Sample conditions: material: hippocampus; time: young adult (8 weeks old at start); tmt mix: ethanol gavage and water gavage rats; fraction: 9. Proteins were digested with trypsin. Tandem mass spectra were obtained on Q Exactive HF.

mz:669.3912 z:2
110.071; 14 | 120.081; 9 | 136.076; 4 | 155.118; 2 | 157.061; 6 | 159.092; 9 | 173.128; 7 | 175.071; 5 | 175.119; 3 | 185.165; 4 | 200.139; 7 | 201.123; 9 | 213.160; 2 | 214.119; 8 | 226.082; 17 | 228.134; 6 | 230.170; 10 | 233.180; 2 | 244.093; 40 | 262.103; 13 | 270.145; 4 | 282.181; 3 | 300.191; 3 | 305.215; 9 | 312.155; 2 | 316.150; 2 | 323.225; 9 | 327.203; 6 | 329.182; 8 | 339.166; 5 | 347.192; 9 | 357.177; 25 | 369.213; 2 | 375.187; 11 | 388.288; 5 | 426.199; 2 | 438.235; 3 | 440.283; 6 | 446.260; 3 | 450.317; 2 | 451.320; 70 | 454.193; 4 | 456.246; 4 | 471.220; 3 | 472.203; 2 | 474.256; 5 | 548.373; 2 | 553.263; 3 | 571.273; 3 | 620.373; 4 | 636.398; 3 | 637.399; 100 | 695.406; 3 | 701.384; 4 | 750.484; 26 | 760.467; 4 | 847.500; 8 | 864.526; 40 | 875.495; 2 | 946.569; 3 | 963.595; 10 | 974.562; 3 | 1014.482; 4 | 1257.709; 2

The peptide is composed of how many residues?
A total of 9 residues.

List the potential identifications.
{"SSSLVNLWK(tmtpro)": "99%"}

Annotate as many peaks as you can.
637.399 → y2
451.320 → y1
864.526 → y4
244.093 → b3-H2O
750.484 → y3
357.177 → b4-H2O
262.103 → b3
375.187 → b4
963.595 → y5
159.092 → W immonium
305.215 → intact tag
201.123 → int(SL)
347.192 → a4
847.500 → y4-NH3
214.119 → int(VN)
200.139 → int(NL-CO)
173.128 → int(SL-CO)
157.061 → b2-H2O
327.203 → int(LVN)
440.283 → int(LVNL)
228.134 → int(NL)
175.071 → b2
474.256 → b5
456.246 → b5-H2O
701.384 → b7
185.165 → int(LV-CO)
620.373 → y2-NH3
282.181 → int(SLV-H2O)
446.260 → a5
571.273 → b6-NH3
300.191 → int(SLV)
946.569 → y5-NH3
213.160 → int(LV)